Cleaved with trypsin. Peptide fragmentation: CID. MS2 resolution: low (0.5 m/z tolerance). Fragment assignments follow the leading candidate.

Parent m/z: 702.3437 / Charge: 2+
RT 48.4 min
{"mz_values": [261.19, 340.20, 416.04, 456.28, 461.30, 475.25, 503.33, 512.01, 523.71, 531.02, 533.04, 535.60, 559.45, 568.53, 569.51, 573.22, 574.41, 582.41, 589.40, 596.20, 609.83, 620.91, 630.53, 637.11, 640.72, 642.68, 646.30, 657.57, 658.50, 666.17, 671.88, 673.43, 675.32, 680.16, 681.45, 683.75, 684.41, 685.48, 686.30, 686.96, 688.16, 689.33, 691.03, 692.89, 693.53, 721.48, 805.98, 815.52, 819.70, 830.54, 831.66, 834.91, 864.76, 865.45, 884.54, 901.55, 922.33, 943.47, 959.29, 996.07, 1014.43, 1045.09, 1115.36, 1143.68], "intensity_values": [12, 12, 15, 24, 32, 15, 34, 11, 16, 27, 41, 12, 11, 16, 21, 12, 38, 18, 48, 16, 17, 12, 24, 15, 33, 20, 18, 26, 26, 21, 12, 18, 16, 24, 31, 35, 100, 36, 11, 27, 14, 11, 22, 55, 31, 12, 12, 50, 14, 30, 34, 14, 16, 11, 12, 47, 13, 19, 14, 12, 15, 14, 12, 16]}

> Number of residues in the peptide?
It contains 12 residues.

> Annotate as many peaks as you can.
261.19 (y2 +NK); 461.30 (y4 +AE); 589.40 (y5 +Q); 830.54 (y7 +QI); 416.04 (y7^2+); 901.55 (y8 +A); 533.04 (y9^2+ +Y); 582.41 (y10^2+ +V); 340.20 (b3 +(pyro)-QEV); 503.33 (b4 +Y); 574.41 (b5 +A); 815.52 (b7 +QI); 943.47 (b8 +Q); 1014.43 (b9 +A); 1143.68 (b10 +E); 884.54 (y8-NH3); 684.41 (b6-H2O); 475.25 (a4); 692.89 (prec-H2O^2+); 685.48 (b6-H2O M+1)

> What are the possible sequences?
1. (pyro)-QEVYAQIQAENK | confident, 99%

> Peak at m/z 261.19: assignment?
m/z 261.19 is identified as y2, representing the last 2 residues (NK), charge 1+.

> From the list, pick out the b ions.
b3, b4, b5, b7, b8, b9 and b10.

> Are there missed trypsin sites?
No, none.

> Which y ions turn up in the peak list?
y2, y4, y5, y7, y8, y9 and y10.